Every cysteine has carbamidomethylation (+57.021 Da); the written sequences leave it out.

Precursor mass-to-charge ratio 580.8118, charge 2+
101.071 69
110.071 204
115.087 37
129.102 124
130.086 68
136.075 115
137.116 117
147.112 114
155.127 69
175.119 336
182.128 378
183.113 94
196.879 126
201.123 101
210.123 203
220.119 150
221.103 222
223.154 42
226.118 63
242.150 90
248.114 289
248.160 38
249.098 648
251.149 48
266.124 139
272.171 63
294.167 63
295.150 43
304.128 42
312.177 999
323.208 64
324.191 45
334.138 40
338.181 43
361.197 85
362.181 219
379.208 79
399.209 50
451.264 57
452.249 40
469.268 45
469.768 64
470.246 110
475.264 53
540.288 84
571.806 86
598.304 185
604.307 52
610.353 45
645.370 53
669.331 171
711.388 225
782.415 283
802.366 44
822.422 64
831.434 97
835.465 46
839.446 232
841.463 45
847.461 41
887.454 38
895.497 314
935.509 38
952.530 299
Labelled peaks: 175.12: y1, 312.18: y2, 540.29: y4, 669.33: y5, 782.42: y6, 895.50: y7, 266.12: b2, 379.21: b3, 294.17: y2-H2O, 295.15: y2-NH3, 248.11: b2-H2O, 249.10: b2-NH3, 361.20: b3-H2O, 362.18: b3-NH3, 475.26: b4-NH3, 604.31: b5-NH3, 831.43: b7-H2O, 101.07: a1, 571.81: precursor-H2O^2+, 223.15: int HL-CO, 251.15: int HL, 110.07: immonium H
Sequences that fit: {"QHLLEIDHR": "very high"}
Mass error: -0.7 ppm
Intensity explained: 52%
Source protein: WD repeat-containing protein 62 (WDR62, O43379)
Position in protein: 754-762
Organism: Homo sapiens
Stretches of unproven order: Q1-H2, I6-D7

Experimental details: Species sampled: Homo sapiens. Proteolysis: trypsin. Peptide fragmentation: HCD.